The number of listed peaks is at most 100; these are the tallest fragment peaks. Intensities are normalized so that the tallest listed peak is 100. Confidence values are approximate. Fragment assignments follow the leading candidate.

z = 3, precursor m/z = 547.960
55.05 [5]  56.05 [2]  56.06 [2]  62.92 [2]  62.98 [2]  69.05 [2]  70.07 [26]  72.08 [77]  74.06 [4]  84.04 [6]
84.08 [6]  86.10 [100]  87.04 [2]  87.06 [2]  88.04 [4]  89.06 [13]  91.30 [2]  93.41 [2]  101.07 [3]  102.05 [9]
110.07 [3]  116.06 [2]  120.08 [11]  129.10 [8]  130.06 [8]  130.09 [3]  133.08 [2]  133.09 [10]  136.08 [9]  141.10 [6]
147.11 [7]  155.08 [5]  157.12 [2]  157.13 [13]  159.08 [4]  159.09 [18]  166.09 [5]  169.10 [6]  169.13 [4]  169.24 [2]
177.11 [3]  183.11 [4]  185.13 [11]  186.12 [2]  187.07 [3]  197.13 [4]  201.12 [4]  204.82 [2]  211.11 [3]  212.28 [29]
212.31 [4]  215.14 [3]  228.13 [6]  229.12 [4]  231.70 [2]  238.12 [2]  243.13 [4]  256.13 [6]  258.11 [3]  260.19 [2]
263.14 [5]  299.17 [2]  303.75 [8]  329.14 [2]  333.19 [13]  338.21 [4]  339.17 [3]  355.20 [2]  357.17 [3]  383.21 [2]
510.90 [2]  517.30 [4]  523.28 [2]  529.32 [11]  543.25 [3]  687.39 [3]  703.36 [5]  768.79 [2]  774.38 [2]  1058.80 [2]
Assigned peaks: 147.11 = y1+ +K, 74.06 = y1++, 333.19 = y2+ +W, 529.32 = y4+ +PV, 687.39 = y6+ +SA, 185.13 = b2+ +IA, 129.10 = y1-H2O+, 130.09 = y1-NH3+, 523.28 = b6-H2O+, 157.13 = a2+, 141.10 = int AP-CO, 159.08 = int AS, 169.10 = int AP, 169.13 = int PV-CO, 197.13 = int PV, 201.12 = int VE-CO, 211.11 = int VE-H2O, 229.12 = int VE, 238.12 = int PAS-H2O, 256.13 = int PAS, 355.20 = int SAPV, 357.17 = int PAST, 383.21 = int PVW, 70.07 = imm(P), 72.08 = imm(V), 84.04 = imm(E-H2O), 84.08 = imm(K-NH3), 86.10 = imm(L/I), 102.05 = imm(E), 159.09 = imm(W)
Best hit: IAPASTWVESAPVWK, probability 85%
Modifications: none
Share of listed intensity explained: 63%
Bond coverage: 5 of 14
Neutral mass: 1640.858 Da
Order not shown by the fragments: I1-A2, P3-E9, S10-A11, P12-V13

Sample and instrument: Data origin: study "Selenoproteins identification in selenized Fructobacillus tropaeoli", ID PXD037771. Derived from Fructobacillus tropaeoli. Sample conditions: strain: CRL 2034; material: cell-free extract; medium: MRSf; time: 24 h growth; extract: size-exclusion chromatography selenium peak fraction, trypsin digest. Proteolysis was carried out with trypsin. Recorded with HCD fragmentation (instrument: Q Exactive HF).